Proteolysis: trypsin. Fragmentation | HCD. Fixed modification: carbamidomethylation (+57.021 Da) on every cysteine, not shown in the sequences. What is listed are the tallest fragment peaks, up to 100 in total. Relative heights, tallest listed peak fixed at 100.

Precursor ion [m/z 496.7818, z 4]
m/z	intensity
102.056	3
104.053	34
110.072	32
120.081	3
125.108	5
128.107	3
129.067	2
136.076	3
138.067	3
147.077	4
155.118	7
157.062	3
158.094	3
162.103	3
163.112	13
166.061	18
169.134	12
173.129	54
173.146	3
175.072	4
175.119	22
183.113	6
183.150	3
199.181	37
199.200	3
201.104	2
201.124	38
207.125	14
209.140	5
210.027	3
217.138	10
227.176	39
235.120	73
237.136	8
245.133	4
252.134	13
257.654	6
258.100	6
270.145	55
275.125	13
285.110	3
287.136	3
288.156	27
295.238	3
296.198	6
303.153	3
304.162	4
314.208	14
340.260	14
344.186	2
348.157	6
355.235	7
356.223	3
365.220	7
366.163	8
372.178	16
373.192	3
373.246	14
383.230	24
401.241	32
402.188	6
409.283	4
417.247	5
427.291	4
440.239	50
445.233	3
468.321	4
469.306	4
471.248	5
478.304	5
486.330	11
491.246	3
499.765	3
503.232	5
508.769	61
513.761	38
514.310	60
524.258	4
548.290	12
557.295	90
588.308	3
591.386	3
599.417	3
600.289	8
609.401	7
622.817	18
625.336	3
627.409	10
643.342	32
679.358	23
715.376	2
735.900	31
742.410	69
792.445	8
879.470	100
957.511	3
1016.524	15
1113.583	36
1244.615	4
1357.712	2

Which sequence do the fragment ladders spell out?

With a charge of 4+, the precursor at m/z 496.7818 amounts to 1983.098 Da as a neutral molecule.

The y ions, taken from the C-terminus, build up from water plus a proton (19.018):
y1 175.119: +156.101 = R
y2 304.162: +129.043 = E
y3 417.247: +113.085 = L/I
y5 643.342: +226.095 = a gap that could be E + P
y6 742.410: +99.068 = V
y7 879.470: +137.060 = H
y8 1016.524: +137.054 = H
y9 1113.583: +97.059 = P
y10 1244.615: +131.032 = M
y11 1357.712: +113.097 = L/I
Remainder from the last y ion to MH+: 626.39 = an unassigned stretch

The b series goes from the N-terminus, and its starting value is a proton (1.007):
b2 201.124: +200.117 = a gap that could be L/I + S, or T + V
b3 288.156: +87.032 = S
b4 401.241: +113.085 = L/I
b6 627.409: +226.168 = a mass that would fit L/I + L/I

Putting the steps together: {200.117}SL{226.168}LMPHHV{226.095}LER. This is not a full sequence. Leu and Ile weigh the same, so both are written L.

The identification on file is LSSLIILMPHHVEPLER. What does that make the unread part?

200.117: LS, 200.116 by calculation
226.168: II, 226.168 by calculation
226.095: EP, 226.095 by calculation
Peptide mass: 1983.098 Da (calculated).

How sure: 99%
Marked peaks: 102.06: immonium E, 104.05: immonium M, 110.07: immonium H, 147.08: int SS-CO, 157.06: int SS-H2O, 158.09: y1-NH3, 173.13: a2, 175.07: int SS, 175.12: y1, 183.11: b2-H2O, 199.18: int LI-CO, 201.12: b2, 207.13: int PH-CO, 209.14: int HV-CO, 217.14: int LM-CO, 227.18: int LI, 235.12: int PH, 237.14: int HV, 245.13: int LM, 257.65: y4²⁺, 270.15: b3-H2O, 275.13: int HH, 287.14: y2-NH3, 288.16: b3, 296.20: int SLI-H2O, 304.16: y2, 314.21: int SLI, 340.26: int LII, 366.16: int MPH, 372.18: int PHH, 373.25: a4, 383.23: b4-H2O, 401.24: b4, 417.25: y3, 427.29: int SLII, 440.24: y7²⁺, 471.25: int PHHV, 499.77: y8-H2O²⁺, 508.77: y8²⁺, 548.29: y9-H2O²⁺, 557.30: y9²⁺, 599.42: a6, 600.29: int PHHVE, 609.40: b6-H2O, 622.82: y10²⁺, 625.34: y5-H2O, 627.41: b6, 643.34: y5, 679.36: y11²⁺, 742.41: y6, 792.45: y13²⁺, 879.47: y7, 1016.52: y8, 1113.58: y9, 1244.62: y10, 1357.71: y11